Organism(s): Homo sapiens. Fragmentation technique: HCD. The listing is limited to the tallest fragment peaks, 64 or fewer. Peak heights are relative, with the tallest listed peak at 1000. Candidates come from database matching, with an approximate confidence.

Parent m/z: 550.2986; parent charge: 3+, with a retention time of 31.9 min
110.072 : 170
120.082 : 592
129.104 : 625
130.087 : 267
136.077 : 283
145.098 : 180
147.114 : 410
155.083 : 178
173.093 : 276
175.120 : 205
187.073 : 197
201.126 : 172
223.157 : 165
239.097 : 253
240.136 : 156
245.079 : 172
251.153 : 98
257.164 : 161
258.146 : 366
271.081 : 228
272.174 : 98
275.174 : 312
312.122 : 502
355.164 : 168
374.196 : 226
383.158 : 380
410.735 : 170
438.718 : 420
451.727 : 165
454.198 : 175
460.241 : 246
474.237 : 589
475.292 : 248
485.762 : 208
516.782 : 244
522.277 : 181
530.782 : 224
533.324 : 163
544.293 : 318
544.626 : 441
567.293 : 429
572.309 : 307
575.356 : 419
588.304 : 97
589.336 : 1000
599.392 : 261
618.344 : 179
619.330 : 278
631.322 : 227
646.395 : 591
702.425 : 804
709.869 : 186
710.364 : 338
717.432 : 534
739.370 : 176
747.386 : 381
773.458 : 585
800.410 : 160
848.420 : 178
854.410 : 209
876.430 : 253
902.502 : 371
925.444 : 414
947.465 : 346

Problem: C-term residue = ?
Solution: K, that is, lysine.

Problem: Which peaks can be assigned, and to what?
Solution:
y(1) +K 147.114
y(2) +Q 275.174
y(4) +SL 475.292
y(5) +N 589.336
y(6) +L 702.425
y(7) +A 773.458
y(8) +E 902.502
b(5) 618.344
b(6) +E 747.386
b(6)++ 374.196
b(7) +E 876.430
b(7)++ 438.718
b(8) +A 947.465
b(8)++ 474.237
b(9)++ +L 530.782
b(11)++ +NS 631.322
y(1)-H2O 129.104
y(1)-NH3 130.087
y(2)-H2O 257.164
y(2)-NH3 258.146
y(5)-NH3 572.309
p-H2O+++ 544.293
p-NH3+++ 544.626
internal GE 187.073
internal SL 201.126
immonium F 120.082

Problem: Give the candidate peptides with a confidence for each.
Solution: KREFGEEALNSLQK
Confidence in the match: 0.99

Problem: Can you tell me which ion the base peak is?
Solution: The identity of the m/z 589.336 peak is y(5): the last 5 residues (NSLQK), charge 1+.

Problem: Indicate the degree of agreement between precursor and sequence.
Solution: The error is +9.7 ppm, given a calculated m/z of 550.2933.